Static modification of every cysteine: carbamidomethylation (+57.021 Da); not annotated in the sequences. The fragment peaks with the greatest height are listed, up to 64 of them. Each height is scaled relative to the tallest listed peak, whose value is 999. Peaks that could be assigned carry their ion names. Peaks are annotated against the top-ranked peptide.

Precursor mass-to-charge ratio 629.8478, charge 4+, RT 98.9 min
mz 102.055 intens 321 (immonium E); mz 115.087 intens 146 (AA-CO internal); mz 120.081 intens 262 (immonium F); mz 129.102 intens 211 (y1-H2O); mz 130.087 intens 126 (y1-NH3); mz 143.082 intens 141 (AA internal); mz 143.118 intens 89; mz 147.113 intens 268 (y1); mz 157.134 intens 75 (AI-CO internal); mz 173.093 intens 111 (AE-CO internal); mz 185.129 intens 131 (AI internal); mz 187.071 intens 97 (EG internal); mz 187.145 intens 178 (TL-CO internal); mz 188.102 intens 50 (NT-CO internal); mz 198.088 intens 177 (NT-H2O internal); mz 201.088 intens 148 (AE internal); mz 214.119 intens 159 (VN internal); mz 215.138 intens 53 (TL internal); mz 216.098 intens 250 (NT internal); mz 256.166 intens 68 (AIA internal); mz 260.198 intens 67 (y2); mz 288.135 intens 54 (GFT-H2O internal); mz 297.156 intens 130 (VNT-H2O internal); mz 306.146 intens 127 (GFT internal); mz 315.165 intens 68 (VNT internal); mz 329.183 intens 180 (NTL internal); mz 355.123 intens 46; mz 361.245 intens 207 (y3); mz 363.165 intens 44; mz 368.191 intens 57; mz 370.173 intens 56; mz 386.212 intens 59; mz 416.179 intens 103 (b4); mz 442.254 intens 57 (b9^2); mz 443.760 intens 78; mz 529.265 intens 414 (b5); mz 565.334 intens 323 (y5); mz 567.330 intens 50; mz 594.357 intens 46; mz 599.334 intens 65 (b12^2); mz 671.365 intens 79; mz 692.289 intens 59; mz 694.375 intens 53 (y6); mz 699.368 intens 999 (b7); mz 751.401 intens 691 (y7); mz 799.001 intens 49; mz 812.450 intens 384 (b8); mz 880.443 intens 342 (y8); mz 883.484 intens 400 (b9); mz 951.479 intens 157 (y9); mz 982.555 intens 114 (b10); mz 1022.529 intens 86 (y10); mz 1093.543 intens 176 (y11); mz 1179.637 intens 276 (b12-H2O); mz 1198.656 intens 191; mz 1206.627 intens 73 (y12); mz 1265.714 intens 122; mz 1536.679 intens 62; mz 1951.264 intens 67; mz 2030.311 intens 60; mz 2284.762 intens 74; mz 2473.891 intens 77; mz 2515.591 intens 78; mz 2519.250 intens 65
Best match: KGDDIVAIAVNTLLAAAEGEGFTIK
How sure: 0.99
PTMs: none | Matched intensity: 85% | Bonds covered: 18 of 24 | Precursor neutral mass: 2515.362 Da

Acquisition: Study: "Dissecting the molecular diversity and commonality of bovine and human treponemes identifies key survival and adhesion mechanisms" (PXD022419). Experimental condition: material: cell pellet. Enzyme: trypsin. The mass spectrometer was Q Exactive.